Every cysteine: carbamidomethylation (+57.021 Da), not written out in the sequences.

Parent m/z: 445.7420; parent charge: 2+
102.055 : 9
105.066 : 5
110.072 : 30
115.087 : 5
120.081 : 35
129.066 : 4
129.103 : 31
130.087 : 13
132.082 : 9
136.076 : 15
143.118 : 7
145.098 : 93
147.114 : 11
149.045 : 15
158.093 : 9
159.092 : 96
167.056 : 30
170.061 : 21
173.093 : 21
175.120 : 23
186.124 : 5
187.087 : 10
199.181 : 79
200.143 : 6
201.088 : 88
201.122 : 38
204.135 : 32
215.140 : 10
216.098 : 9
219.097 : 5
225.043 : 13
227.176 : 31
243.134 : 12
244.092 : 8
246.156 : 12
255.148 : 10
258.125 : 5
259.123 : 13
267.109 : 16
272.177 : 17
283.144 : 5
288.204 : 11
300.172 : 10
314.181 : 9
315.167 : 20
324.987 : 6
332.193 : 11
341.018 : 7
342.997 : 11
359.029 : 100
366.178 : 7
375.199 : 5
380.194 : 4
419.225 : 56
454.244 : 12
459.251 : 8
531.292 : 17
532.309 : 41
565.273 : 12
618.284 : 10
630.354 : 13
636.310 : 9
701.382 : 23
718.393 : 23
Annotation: {"y1 +K": 147.11, "y2 +G": 204.14, "y3 +Q": 332.19, "y4 +S": 419.23, "y5 +L": 532.31, "y6 +W": 718.39, "b2 +TA": 173.09, "y1-H2O": 129.10, "y1-NH3": 130.09, "y2-H2O": 186.12, "y3-H2O": 314.18, "y3-NH3": 315.17, "b4-H2O": 454.24, "a2": 145.10, "imm(W)": 159.09}
Top candidate: TAWLSQGK 0.99
PTMs: none; Theoretical neutral mass: 889.4658 Da; Precursor mass error: +4.1 ppm; Explained intensity: 36%; Bond coverage: 6 of 7; From protein: Cyclic nucleotide-binding domain protein (FUT82_04460, A0A0B7GSZ0); Protein positions: 204-211; Neutral mass: 889.469 Da

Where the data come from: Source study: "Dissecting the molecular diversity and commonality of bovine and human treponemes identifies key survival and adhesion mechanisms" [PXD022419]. Experimental condition: material: cell pellet. Digestion enzyme: trypsin. The peptides were measured on Q Exactive.